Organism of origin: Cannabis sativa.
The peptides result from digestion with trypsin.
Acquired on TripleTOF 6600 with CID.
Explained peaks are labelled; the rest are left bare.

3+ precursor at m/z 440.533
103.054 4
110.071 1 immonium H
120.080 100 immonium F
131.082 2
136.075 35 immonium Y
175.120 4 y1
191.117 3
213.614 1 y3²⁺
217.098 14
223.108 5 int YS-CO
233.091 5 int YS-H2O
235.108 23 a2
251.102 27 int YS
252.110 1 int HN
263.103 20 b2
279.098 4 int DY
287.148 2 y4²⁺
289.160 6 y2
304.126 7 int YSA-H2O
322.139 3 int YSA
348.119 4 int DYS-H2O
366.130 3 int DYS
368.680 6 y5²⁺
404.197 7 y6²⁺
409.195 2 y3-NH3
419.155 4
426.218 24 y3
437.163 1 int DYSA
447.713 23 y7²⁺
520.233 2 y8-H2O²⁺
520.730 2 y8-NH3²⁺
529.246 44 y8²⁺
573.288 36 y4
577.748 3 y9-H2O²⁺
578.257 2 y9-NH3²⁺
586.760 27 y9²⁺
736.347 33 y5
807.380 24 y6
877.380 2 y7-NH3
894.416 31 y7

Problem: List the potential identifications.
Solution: FDYSAYFHNR
How sure: 0.99

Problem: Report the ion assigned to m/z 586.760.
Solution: The ion y9²⁺ gives the peak at m/z 586.760; it corresponds to the last 9 residues (DYSAYFHNR), charge 2+.

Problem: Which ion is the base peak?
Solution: m/z 120.080 is identified as immonium F, representing the immonium ion of phenylalanine.